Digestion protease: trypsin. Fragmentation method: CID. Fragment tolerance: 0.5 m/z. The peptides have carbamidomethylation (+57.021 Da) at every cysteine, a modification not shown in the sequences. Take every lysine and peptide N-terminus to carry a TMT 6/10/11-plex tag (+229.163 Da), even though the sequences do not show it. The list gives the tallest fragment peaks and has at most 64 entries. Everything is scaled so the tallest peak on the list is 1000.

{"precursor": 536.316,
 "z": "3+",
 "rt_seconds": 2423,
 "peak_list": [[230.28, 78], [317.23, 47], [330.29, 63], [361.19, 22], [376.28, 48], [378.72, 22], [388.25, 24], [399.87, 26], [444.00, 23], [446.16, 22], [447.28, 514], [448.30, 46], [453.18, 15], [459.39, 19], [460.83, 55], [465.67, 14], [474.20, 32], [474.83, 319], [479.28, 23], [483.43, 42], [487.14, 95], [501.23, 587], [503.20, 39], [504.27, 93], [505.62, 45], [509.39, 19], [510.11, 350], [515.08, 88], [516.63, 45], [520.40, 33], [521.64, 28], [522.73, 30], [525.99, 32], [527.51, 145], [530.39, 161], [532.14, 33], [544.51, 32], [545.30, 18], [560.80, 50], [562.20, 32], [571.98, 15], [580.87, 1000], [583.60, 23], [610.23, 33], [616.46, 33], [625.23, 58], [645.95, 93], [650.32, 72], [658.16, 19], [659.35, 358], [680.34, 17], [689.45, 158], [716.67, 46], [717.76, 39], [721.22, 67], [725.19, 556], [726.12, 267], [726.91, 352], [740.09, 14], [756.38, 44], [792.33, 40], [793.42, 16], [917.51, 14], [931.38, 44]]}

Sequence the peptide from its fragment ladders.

Neutral mass 1605.926 Da (precursor m/z 536.316, 3+).

Reading from the C-terminal end, the y series starts at water plus a proton (19.018):
y1 376.28: +357.26 = K(+229.16)
y2 447.28: +71.00 = A
y4 659.35: +212.07 = tentatively D + P, or L/I + V, order unknown
Intact peptide (MH+) less the final y ion: 947.58 = residues not identified by this step

b ladder, read from the N-terminal end, beginning with a proton (1.007):
b1 317.23: +316.22 = S with the terminal +229.16
b2 388.25: +71.02 = A
b3 487.14: +98.89 = V
b4 650.32: +163.18 = Y
b6 792.33: +142.01 = perhaps A + A

b 792.33 plus y 659.35 differs from the neutral mass plus two protons by 156.26 = R

The steps fix SAVY<142.01>R<212.07>AK, where a mass stands for residues that they leave open.

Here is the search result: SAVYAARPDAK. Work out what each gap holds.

AA accounts for the 142.01 gap (calc. 142.074).
PD accounts for the 212.07 gap (calc. 212.080).
The peptide's calculated mass is 1605.924 Da.

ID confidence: 0.99
Peak assignments: 317.23 (b1), 361.19 (b5++), 376.28 (y1), 388.25 (b2), 447.28 (y2), 448.30 (y2 13C), 474.83 (b7++), 479.28 (y7++), 487.14 (b3), 530.39 (p-H2O+++), 560.80 (y8++), 580.87 (b9++), 616.46 (b10++), 645.95 (y10++), 650.32 (b4), 659.35 (y4), 792.33 (b6), 793.42 (b6 13C)